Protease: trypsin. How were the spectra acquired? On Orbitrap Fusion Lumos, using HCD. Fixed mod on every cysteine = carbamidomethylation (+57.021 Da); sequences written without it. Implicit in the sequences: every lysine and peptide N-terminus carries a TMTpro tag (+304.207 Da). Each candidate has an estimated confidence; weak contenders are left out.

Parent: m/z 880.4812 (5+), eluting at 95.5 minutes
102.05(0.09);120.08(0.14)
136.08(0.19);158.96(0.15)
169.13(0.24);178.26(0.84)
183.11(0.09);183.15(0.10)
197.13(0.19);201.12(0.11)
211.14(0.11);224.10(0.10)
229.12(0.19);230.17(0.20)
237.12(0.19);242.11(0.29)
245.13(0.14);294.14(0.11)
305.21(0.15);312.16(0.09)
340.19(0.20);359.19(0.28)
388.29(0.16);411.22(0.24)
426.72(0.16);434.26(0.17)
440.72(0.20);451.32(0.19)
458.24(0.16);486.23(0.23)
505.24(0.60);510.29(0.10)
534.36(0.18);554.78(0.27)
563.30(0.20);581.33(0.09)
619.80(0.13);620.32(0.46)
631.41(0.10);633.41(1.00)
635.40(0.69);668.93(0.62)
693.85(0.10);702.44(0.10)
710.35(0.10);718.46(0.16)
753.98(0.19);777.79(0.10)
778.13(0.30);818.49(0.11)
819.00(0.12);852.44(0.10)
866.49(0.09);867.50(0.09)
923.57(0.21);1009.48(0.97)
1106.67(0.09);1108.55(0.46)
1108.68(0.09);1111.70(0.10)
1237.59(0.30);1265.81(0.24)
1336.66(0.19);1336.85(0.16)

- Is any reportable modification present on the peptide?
  No, there is none to report.

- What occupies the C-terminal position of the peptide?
  Lysine (K).

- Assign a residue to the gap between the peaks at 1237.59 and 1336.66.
  The separation is 99.07, consistent with valine (V) at residue mass 99.07.

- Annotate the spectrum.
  {"y1 +K": 451.32, "y3 +PS": 635.40, "y4++ +K": 534.36, "y6 +PT": 1265.81, "y6++": 633.41, "y7 +A": 1336.85, "y7++": 668.93, "y8++ +V": 718.46, "y9++ +A": 753.98, "y10++ +E": 818.49, "y12++ +PL": 923.57, "y17+++": 777.79, "b1 +E": 434.26, "b2 +E": 563.30, "b3 +G": 620.32, "b6 +PYE": 1009.48, "b7 +V": 1108.55, "b8 +E": 1237.59, "b9 +V": 1336.66, "VP-CO internal": 169.13, "VT-H2O internal": 183.11, "PL-CO internal": 183.15, "VP internal": 197.13, "VT internal": 201.12, "PL internal": 211.14, "PGS-H2O internal": 224.10, "EV internal": 229.12, "PGS internal": 242.11, "PF internal": 245.13, "PLE internal": 340.19, "PLEA internal": 411.22, "PGSPF internal": 486.23, "PLEAV internal": 510.29, "PLEAVA internal": 581.33, "PTK internal": 631.41, "APTK internal": 702.44, "imm E": 102.05, "imm F": 120.08, "imm Y": 136.08, "tag ion": 305.21, "y10++ isotope": 819.00}

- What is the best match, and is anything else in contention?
  1. EEGPYEVEVTYDGVPVPGSPFPLEAVAPTKPSK (99%)

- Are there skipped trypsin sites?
  Missed sites: 0.

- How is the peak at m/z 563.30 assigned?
  m/z 563.30 is identified as b2, representing the first 2 residues (EE), charge 1+.

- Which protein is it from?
  Filamin-A (Flna, Q8BTM8), residues 1037 to 1069.

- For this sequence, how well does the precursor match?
  The calculated m/z comes out at 880.4774, for an error of +4.4 ppm.